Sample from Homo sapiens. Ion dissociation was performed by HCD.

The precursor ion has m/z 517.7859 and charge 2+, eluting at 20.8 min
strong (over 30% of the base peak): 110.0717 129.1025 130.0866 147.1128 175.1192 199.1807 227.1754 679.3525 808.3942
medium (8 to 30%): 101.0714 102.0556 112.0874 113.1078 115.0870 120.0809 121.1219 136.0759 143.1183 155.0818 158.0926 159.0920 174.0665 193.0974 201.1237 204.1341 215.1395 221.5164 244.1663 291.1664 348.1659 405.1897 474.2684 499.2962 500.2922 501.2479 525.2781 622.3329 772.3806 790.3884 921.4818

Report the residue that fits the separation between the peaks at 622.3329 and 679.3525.
The step is 57.0196; glycine (G) has residue mass 57.0215 and matches it.

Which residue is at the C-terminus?
That is lysine (K).

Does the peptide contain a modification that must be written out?
Negative.

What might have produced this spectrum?
LLEGPPHSGK
Estimated confidence: confident

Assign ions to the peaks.
147.1128 = y1 +K; 204.1341 = y2 +G; 291.1664 = y3 +S; 525.2781 = y5 +PH; 622.3329 = y6 +P; 679.3525 = y7 +G; 808.3942 = y8 +E; 921.4818 = y9 +L; 227.1754 = b2 +LL; 129.1025 = y1-H2O; 130.0866 = y1-NH3; 790.3884 = y8-H2O; 199.1807 = a2; 155.0818 = int. GP; 102.0556 = immonium E; 110.0717 = immonium H

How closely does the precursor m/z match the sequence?
Error +1.5 ppm vs. calculated m/z 517.7851.